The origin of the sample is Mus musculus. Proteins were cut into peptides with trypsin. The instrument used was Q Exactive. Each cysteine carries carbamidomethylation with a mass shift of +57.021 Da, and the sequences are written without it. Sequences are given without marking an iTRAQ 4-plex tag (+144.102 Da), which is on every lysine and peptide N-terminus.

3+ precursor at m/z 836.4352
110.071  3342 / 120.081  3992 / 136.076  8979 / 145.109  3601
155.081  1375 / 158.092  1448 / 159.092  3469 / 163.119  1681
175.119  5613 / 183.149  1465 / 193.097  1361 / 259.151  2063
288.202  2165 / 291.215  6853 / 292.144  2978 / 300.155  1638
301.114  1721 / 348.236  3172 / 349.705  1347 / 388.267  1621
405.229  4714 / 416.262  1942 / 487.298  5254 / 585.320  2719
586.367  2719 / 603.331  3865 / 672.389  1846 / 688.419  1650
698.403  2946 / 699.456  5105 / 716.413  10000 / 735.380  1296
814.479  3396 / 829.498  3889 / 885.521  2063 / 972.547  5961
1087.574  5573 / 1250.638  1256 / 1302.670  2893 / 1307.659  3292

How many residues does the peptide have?
Length: 22 residues.

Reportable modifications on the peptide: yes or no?
Yes. To be listed: oxidation on M1.

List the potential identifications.
M[+15.9949]LPTIIADNAGYDSADLVAQLR
Chance of being right: 0.99

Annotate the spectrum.
- 716.413: b5
- 136.076: imm(Y)
- 972.547: y9
- 175.119: y1
- 1087.574: y10
- 487.298: y4
- 699.456: y6
- 405.229: b2
- 829.498: b6
- 603.331: b4
- 145.109: tag ion
- 814.479: y7
- 1307.659: y12
- 292.144: b1
- 698.403: b5-H2O
- 585.320: b4-H2O
- 586.367: y5
- 288.202: y2
- 885.521: y8
- 416.262: y3
- 301.114: internal ADN
- 688.419: a5
- 300.155: internal IAD
- 158.092: y1-NH3
- 1250.638: y11